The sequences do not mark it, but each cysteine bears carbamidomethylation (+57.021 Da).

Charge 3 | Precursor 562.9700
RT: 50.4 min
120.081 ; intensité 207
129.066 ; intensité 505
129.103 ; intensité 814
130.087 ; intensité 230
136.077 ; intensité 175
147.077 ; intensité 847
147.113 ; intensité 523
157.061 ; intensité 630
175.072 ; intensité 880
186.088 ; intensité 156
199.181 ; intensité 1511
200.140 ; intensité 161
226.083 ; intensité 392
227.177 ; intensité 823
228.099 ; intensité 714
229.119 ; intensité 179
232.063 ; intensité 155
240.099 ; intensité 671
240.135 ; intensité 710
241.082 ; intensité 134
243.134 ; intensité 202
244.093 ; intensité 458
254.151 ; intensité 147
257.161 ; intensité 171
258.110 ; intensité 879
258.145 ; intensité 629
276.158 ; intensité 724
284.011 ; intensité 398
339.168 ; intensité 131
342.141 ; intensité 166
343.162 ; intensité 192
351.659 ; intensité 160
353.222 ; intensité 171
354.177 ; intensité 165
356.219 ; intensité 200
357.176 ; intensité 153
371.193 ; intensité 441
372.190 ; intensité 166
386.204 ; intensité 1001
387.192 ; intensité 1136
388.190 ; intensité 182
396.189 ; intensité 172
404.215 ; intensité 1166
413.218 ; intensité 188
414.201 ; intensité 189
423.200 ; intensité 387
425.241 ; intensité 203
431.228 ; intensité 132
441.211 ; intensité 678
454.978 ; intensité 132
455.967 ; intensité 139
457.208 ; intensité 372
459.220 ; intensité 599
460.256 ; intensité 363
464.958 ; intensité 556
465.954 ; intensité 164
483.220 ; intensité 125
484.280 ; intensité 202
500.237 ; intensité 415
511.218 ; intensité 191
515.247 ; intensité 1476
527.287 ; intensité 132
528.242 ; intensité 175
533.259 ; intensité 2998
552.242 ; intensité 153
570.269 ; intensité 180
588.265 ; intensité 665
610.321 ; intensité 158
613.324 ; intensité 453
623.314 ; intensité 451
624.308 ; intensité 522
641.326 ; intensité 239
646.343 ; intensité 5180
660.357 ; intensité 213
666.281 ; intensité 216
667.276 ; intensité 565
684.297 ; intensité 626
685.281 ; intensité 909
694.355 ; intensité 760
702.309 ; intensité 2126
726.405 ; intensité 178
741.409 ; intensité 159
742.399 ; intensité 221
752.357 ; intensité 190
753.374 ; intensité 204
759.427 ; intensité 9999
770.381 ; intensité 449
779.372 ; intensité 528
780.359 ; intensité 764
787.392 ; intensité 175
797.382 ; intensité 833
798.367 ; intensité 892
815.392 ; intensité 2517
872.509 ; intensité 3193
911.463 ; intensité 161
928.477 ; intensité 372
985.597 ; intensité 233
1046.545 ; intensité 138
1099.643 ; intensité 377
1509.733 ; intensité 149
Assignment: SSAGGVENLILLEQEK, probability 99%
Modified residues: none; Elemental formula: C72H123N19O27; Calculated monoisotopic mass: 1685.8836 Da; Precursor error: +2.7 ppm; Share of listed intensity explained: 79%; Backbone bonds with an ion: 11 of 15; Protein match: Beta-adducin (ADD2, P35612); Location: 321-336; Taxon: Homo sapiens; Neutral mass: 1685.888 Da; Order taken from the database: A3-V6
Assignments: 129.066 = internal AG | 129.103 = y1-H2O | 130.087 = y1-NH3 | 147.077 = a2 | 147.113 = y1 | 157.061 = b2-H2O | 175.072 = b2 | 186.088 = internal AGG | 199.181 = internal LI-CO | 226.083 = internal EN-H2O | 227.177 = internal LI | 228.099 = b3-H2O | 229.119 = internal VE | 240.099 = internal EQ-H2O | 243.134 = internal LE | 244.093 = internal EN | 258.110 = internal EQ | 258.145 = y2-H2O | 276.158 = y2 | 339.168 = internal ENL-H2O | 342.141 = b5-H2O | 343.162 = internal VEN | 356.219 = internal LLE | 357.176 = internal ENL | 371.193 = internal LEQ | 386.204 = y3-H2O | 387.192 = y3-NH3 | 404.215 = y3 | 431.228 = a6 | 441.211 = b6-H2O | 459.220 = b6 | 484.280 = internal LLEQ | 500.237 = internal LEQE | 515.247 = y4-H2O | 533.259 = y4 | 588.265 = b7 | 646.343 = y5 | 684.297 = b8-H2O | 685.281 = b8-NH3 | 702.309 = b8 | 742.399 = y6-NH3 | 759.427 = y6 | 797.382 = b9-H2O | 798.367 = b9-NH3 | 815.392 = b9 | 872.509 = y7 | 928.477 = b10 | 985.597 = y8 | 1099.643 = y9

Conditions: The sample is from Homo sapiens. The method of fragmentation was HCD.